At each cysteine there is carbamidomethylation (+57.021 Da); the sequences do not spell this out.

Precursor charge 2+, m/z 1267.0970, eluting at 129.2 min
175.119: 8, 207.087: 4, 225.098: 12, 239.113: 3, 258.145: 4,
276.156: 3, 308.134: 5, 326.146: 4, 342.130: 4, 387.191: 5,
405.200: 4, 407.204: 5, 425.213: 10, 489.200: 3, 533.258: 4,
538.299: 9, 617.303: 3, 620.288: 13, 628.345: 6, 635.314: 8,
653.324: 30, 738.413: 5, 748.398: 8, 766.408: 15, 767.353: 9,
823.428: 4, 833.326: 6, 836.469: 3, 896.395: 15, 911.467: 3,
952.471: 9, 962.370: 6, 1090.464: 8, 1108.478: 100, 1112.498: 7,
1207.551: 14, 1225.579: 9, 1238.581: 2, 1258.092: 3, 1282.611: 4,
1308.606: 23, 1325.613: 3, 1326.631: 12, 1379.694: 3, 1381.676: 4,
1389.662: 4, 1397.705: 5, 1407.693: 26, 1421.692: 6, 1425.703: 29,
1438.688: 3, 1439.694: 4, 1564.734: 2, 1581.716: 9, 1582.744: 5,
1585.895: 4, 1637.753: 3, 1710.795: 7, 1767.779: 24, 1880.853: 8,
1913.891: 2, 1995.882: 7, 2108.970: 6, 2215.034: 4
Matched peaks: 207.087 b2-H2O, 225.098 b2, 258.145 y2-H2O, 276.156 y2, 308.134 b3-H2O, 326.146 b3, 342.130 PDE internal, 387.191 y3-H2O, 405.200 y3, 407.204 b4-H2O, 425.213 b4, 489.200 PDEF internal, 533.258 y4, 538.299 b5, 620.288 y5, 635.314 b6-H2O, 653.324 b6, 738.413 a7, 748.398 b7-H2O, 766.408 b7, 767.353 y6, 823.428 b8, 896.395 y7, 952.471 b9, 1090.464 y9-H2O, 1108.478 y9, 1112.498 b10, 1207.551 y10, 1225.579 b11, 1258.092 prec-H2O++, 1308.606 y11, 1326.631 b12, 1397.705 a13, 1407.693 b13-H2O, 1421.692 y12, 1425.703 b13, 1581.716 y13, 1767.779 y15, 1880.853 y16, 1913.891 b17, 1995.882 y17, 2108.970 y18
Best candidate: HSTVLDIGECLTVPDEFSQEEK (prob. 0.99)
PTMs: only the fixed ones; Elemental formula: C108H169N27O41S; Calculated monoisotopic mass: 2532.1690 Da; Intensity explained: 84%; Bonds covered: 18 of 21; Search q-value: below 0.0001; Source protein: Mitochondrial adenyl nucleotide antiporter SLC25A23 (Slc25a23, Q6GQS1); Location: 158-179; Measured neutral mass: 2532.179 Da

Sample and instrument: Material from Mus musculus was analysed. The sample: genotype: wild type. The proteins were cleaved with trypsin. MS instrument: Q Exactive Plus | fragmentation: HCD.